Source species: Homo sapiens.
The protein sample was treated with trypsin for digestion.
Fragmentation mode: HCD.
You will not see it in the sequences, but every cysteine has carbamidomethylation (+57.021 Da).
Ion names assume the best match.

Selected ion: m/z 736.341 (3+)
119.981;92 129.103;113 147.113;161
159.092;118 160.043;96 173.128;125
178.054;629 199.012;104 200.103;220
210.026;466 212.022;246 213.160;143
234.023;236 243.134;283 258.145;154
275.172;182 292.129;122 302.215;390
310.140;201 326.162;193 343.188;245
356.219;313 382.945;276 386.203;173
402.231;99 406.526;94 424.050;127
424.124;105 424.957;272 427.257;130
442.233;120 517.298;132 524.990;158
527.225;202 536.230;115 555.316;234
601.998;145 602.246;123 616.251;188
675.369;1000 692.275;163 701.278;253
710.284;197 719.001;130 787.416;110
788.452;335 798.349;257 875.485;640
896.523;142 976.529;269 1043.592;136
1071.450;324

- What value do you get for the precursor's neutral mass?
  2206.001 Da [(m/z − 1.00728) × 3].

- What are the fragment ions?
  147.113 is y1; 275.172 is y2; 517.298 is y4; 675.369 is y6; 788.452 is y7; 875.485 is y8; 976.529 is y9; 343.188 is b2; 798.349 is b7; 1071.450 is b10; 536.230 is b10++; 616.251 is b11++; 710.284 is b13++; 129.103 is y1-H2O; 258.145 is y2-NH3; 386.203 is y3-H2O; 326.162 is b2-NH3; 527.225 is b10-H2O++; 701.278 is b13-H2O++; 243.134 is int IE; 159.092 is Imm-W

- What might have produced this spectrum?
  WRPGDADGTDCTSIGTIEQK
Chance of being right: 99%
Close rivals: none found

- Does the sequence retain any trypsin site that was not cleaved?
  None present.

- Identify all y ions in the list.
  y1, y2, y4, y6, y7, y8 and y9.